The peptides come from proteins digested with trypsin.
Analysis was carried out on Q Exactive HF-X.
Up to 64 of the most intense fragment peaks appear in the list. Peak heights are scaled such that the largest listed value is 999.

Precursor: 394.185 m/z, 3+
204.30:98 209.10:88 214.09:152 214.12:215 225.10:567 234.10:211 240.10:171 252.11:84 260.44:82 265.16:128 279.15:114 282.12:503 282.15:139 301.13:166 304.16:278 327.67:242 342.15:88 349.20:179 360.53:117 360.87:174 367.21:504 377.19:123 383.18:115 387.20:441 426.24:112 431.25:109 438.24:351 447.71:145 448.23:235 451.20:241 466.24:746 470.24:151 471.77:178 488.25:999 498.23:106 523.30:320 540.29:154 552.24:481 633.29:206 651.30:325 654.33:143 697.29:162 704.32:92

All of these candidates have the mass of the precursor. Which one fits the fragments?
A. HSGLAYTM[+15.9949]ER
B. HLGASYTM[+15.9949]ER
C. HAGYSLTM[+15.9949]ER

HSGLAYTM[+15.9949]ER (A). Counting the matched b and y ions gives 6 for A, 4 for B and 4 for C.

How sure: 0.99
Peak assignments:
b(2)+: 225.10
b(3)+: 282.12
y(2)+: 304.16
b(4)-H2O+: 377.19
y(3)-CH4SO+: 387.20
b(5)-H2O+: 448.23
y(3)+: 451.20
b(5)+: 466.24
y(4)-CH4SO+: 488.25
y(4)+: 552.24
y(5)-H2O+: 697.29